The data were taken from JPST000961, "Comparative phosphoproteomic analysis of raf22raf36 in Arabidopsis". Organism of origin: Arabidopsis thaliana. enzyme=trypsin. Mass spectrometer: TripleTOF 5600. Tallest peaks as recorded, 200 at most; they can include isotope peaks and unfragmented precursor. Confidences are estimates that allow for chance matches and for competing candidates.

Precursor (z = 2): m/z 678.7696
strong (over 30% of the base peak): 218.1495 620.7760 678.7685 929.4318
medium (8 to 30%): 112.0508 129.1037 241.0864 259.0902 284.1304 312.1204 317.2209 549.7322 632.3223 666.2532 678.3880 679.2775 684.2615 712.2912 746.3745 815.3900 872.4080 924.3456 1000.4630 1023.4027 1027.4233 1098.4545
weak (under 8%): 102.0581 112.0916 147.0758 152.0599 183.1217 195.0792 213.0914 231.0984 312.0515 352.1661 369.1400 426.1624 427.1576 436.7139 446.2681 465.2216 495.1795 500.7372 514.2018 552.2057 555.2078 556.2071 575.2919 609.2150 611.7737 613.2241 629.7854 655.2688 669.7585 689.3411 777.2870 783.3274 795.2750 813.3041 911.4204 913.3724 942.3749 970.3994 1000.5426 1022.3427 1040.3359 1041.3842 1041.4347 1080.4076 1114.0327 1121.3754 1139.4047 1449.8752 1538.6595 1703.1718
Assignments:
m/z 929.4318: y11-98
m/z 218.1495: y2
m/z 1000.4630: y12-98
m/z 872.4080: y10-98
m/z 1098.4545: y12
m/z 1027.4233: y11
m/z 312.1204: b3-18
m/z 746.3745: y8
m/z 632.3223: y6
m/z 684.2615: b9-98
m/z 259.0902: b2
m/z 241.0864: b2-18
m/z 549.7322: y12^2
m/z 317.2209: y3
m/z 815.3900: y9-98
m/z 231.0984: a2
m/z 426.1624: b5-18
m/z 436.7139: y10-98^2
m/z 500.7372: y12-98^2
m/z 629.7854: precursor-98^2
m/z 465.2216: y11-98^2
m/z 369.1400: b4-18
m/z 913.3724: y9
m/z 446.2681: y4
m/z 514.2018: y11^2
m/z 669.7585: precursor-18^2
m/z 1139.4047: b12
m/z 1121.3754: b12-18
m/z 689.3411: y7
m/z 813.3041: b10-98
m/z 970.3994: y10
m/z 1041.4347: b12-98
m/z 1040.3359: b11
Best match: EEAGGS[+79.9663]GGGEEVKA (0.99)
Formula: C50H82N15O27P; Calculated mass: 1355.5242 Da; Precursor mass error: +0.3 ppm; Cleavages seen: 10 of 13; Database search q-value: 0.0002; Observed mass: 1355.525 Da; Stretches of unproven order: G9-E10, K13-A14